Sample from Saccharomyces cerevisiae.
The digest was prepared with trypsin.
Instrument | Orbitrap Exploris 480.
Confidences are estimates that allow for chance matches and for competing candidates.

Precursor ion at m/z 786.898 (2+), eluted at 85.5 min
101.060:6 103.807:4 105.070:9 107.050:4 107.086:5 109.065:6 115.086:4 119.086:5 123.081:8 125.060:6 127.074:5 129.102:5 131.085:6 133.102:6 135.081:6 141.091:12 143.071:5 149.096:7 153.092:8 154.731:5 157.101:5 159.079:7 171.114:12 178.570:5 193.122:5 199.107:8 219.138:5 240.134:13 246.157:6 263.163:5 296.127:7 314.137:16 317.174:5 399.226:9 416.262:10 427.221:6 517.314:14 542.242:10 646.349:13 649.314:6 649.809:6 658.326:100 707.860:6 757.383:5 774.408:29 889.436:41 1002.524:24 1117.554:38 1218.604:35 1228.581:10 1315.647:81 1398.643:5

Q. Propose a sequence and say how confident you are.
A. GTVPTDLDQETGLAR
Posterior probability: 99%
Alternatives: none found

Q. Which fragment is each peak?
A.
  246.157 y2+
  416.262 y4+
  517.314 y5+
  646.349 y6+
  774.408 y7+
  889.436 y8+
  1002.524 y9+
  1117.554 y10+
  1218.604 y11+
  1315.647 y12+
  658.326 y12++
  707.860 y13++
  159.079 b2+
  757.383 y7-NH3+
  649.314 y12-H2O++
  649.809 y12-NH3++
  240.134 b3-H2O+
  171.114 internal GL
  199.107 internal PT
  296.127 internal PTD-H2O
  314.137 internal PTD
  399.226 internal TVPT
  427.221 internal PTDL

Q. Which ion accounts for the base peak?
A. mz=658.326; ion=y12++; description=the last 12 residues (PTDLDQETGLAR), charge 2+